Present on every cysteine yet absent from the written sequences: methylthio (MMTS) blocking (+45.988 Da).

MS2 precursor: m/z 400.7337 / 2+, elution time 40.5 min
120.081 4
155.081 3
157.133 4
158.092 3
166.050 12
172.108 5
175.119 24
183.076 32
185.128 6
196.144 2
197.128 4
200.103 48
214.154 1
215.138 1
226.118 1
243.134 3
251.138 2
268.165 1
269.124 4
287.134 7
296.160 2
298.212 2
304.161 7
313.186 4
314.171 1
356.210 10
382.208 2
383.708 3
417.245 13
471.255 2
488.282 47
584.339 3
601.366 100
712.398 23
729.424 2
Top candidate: AQLALER 98%
PTMs: none
Elemental formula: C34H61N11O11
Calculated monoisotopic mass: 799.4552 Da
Intensity explained: 90%
Backbone bonds with an ion: 6 of 6
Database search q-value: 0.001
Precursor neutral mass: 799.453 Da
Residues whose order the peaks leave open: none
Peak identities:
120.081 4 ?
155.081 3 ?
157.133 4 internal-LA-CO
158.092 3 y1-NH3
166.050 12 ?
172.108 5 a2
175.119 24 y1
183.076 32 b2-NH3
185.128 6 internal-LA
196.144 2 ?
197.128 4 ?
200.103 48 b2
214.154 1 ?
215.138 1 internal-LE-CO
226.118 1 ?
243.134 3 internal-LE
251.138 2 ?
268.165 1 ?
269.124 4 ?
287.134 7 y2-NH3
296.160 2 b3-NH3
298.212 2 internal-LAL
304.161 7 y2
313.186 4 b3
314.171 1 internal-ALE
356.210 10 y6-H2O++
382.208 2 ?
383.708 3 ?
417.245 13 y3
471.255 2 y4-NH3
488.282 47 y4
584.339 3 y5-NH3
601.366 100 y5
712.398 23 y6-NH3
729.424 2 y6

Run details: In terms of species, the sample is from Marchantia polymorpha. Proteolysis: trypsin. The peptide ions were fragmented by HCD; the mass spectrometer was Orbitrap Exploris 480.